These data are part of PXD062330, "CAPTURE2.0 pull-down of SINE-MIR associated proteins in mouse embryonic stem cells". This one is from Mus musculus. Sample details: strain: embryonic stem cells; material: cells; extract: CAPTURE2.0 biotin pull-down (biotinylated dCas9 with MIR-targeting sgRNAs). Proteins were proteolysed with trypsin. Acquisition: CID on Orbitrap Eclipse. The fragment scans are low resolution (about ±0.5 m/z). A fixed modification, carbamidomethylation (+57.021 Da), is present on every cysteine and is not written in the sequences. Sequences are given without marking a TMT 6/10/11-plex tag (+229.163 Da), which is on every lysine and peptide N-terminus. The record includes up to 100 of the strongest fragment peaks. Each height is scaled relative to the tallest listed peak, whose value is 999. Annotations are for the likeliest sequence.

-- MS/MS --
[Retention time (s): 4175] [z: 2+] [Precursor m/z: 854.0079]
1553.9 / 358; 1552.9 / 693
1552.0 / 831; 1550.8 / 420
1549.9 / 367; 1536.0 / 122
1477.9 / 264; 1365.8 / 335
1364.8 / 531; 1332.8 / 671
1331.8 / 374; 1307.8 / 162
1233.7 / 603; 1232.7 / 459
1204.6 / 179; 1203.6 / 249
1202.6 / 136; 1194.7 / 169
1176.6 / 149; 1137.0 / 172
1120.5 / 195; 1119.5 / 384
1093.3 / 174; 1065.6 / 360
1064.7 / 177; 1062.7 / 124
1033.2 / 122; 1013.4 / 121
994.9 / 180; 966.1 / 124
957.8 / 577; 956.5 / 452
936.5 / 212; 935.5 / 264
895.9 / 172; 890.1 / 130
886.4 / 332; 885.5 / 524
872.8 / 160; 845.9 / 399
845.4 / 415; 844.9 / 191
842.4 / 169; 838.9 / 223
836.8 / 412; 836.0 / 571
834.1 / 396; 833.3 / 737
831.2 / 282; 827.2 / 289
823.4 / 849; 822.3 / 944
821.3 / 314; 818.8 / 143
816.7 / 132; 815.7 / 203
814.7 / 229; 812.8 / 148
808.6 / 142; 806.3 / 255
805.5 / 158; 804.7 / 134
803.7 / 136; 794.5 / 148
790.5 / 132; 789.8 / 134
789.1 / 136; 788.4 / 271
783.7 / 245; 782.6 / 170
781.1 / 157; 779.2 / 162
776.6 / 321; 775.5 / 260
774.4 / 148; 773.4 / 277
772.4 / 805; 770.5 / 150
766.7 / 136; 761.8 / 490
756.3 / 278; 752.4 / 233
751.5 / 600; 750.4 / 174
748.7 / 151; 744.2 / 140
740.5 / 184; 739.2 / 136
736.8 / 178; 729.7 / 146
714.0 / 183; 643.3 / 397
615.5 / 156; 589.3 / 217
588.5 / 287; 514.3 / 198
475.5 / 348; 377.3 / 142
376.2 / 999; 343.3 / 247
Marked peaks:
y1	376.2
y2	475.5
y3	588.5
y4	751.5
y6	935.5
y7	1064.7
y9	1307.8
y10	1364.8
b1	343.3
b3	514.3
b4	643.3
b5	772.4
b6	885.5
b7	956.5
b8	1119.5
b9	1232.7
b10	1331.8
y5-NH3	805.5
parent-H2O++	845.4
parent-NH3++	845.9
y1 isotope	377.3
y4 isotope	752.4
b5 isotope	773.4
b6 isotope	886.4
b8 isotope	1120.5
y10 isotope	1365.8
First choice: IGNEEIAYLVK (0.99)
Modified residues: only the fixed ones; Bond coverage: 10 of 10; Species: Mus musculus; Observed mass: 1706.001 Da